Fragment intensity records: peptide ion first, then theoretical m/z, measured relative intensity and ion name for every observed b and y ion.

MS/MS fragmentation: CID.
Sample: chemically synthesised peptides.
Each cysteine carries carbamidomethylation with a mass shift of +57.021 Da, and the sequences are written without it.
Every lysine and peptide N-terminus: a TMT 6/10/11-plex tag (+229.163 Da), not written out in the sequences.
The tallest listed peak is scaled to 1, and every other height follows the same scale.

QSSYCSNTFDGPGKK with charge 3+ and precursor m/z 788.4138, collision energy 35
358.229 0.040 = b1
376.276 0.060 = y1
395.781 0.020 = y3(2+)
444.308 0.070 = y4(2+)
445.261 0.030 = b2
472.818 1.000 = y5(2+)
530.332 0.030 = y6(2+)
532.293 0.030 = b3
603.866 0.030 = y7(2+)
654.390 0.030 = y8(2+)
695.356 0.040 = b4
711.411 0.020 = y9(2+)
733.534 0.020 = y2
754.927 0.040 = y10(2+)
790.555 0.040 = y3
834.943 0.030 = y11(2+)
855.387 0.040 = b5
887.608 0.040 = y4
916.474 0.030 = y12(2+)
942.419 0.020 = b6
944.629 0.150 = y5
959.990 0.030 = y13(2+)
994.483 0.080 = b14(2+)
1003.506 0.130 = y14(2+)
1056.462 0.030 = b7
1059.656 0.070 = y6
1157.509 0.020 = b8
1206.725 0.020 = y7
1304.578 0.010 = b9
1419.605 0.350 = b10
1421.815 0.120 = y9
1476.626 0.010 = b11

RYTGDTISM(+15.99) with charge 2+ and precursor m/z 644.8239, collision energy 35
253.085 0.210 = y2
354.206 0.010 = b4(2+)
366.169 0.010 = y3
386.271 0.040 = b1
411.719 1.000 = b5(2+)
462.243 0.100 = b6(2+)
467.217 0.110 = y4
518.785 0.220 = b7(2+)
549.335 0.050 = b2
562.301 0.520 = b8(2+)
582.244 0.060 = y5
650.382 0.010 = b3
707.404 0.020 = b4
740.313 0.010 = y7
822.431 0.420 = b5
903.376 0.010 = y8
923.478 0.050 = b6
1036.562 0.220 = b7
1123.594 0.070 = b8

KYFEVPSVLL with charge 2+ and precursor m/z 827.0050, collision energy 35
528.339 0.140 = y5
563.339 0.190 = b5(2+)
587.428 0.020 = b1
611.865 0.060 = b6(2+)
627.408 0.020 = y6
655.381 0.300 = b7(2+)
704.916 0.800 = b8(2+)
761.458 1.000 = b9(2+)
897.560 0.020 = b3
1026.602 0.090 = b4
1125.671 0.390 = b5
1408.824 0.020 = b8

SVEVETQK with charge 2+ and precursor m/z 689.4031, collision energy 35
317.202 0.320 = b1
376.276 0.490 = y1
416.271 0.270 = b2
417.250 0.030 = y5(2+)
504.334 0.250 = y2
545.313 1.000 = b3
605.382 0.740 = y3
644.382 0.500 = b4
734.425 0.690 = y4
773.424 0.750 = b5
833.493 0.710 = y5
874.472 0.220 = b6
962.536 0.540 = y6
1002.531 0.280 = b7
1061.604 0.390 = y7

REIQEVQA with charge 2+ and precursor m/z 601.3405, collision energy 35
218.114 0.043 = y2
317.182 0.022 = y3
378.732 0.098 = b4(2+)
386.271 0.043 = b1
443.253 0.467 = b5(2+)
492.787 0.315 = b6(2+)
515.314 0.076 = b2
556.817 1.000 = b7(2+)
574.283 0.022 = y5
628.398 0.043 = b3
687.367 0.011 = y6
756.457 0.065 = b4
885.499 0.163 = b5
984.568 0.261 = b6

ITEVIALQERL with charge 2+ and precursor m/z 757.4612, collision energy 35
288.203 0.091 = y2
329.698 0.068 = y5(2+)
343.254 0.318 = b1
444.302 0.091 = b2
471.293 0.114 = y8(2+)
545.304 0.182 = y4
573.345 0.523 = b3
586.338 0.318 = y10(2+)
658.388 0.182 = y5
672.413 0.500 = b4
691.914 1.000 = b10(2+)
729.425 0.614 = y6
785.497 0.318 = b5
842.509 0.205 = y7
856.534 0.341 = b6
941.578 0.295 = y8
969.618 0.182 = b7
1070.620 0.136 = y9
1097.677 0.091 = b8
1171.668 0.523 = y10
1226.719 0.114 = b9

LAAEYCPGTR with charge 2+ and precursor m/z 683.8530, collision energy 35
276.167 0.010 = y2
343.254 0.420 = b1
377.171 0.040 = y6(2+)
414.291 0.410 = b2
430.241 0.260 = y4
485.328 0.250 = b3
512.729 0.010 = y9(2+)
590.271 0.140 = y5
614.371 0.790 = b4
753.335 0.780 = y6
777.434 0.330 = b5
882.377 0.240 = y7
937.465 0.880 = b6
953.415 0.450 = y8
1024.452 1.000 = y9
1091.539 0.050 = b8
1192.587 0.130 = b9

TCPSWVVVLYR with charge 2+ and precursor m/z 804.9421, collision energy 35
331.218 0.170 = b1
338.182 0.050 = y2
451.266 0.090 = y3
491.249 0.340 = b2
550.335 0.110 = y4
559.821 0.030 = y9(2+)
588.301 0.030 = b3
639.837 0.040 = y10(2+)
649.403 0.160 = y5
675.333 0.170 = b4
748.472 0.220 = y6
861.413 0.330 = b5
934.551 0.110 = y7
960.481 0.490 = b6
1021.583 0.120 = y8
1059.549 0.440 = b7
1118.636 1.000 = y9
1158.618 0.380 = b8
1271.702 0.230 = b9
1278.666 0.470 = y10
1434.765 0.150 = b10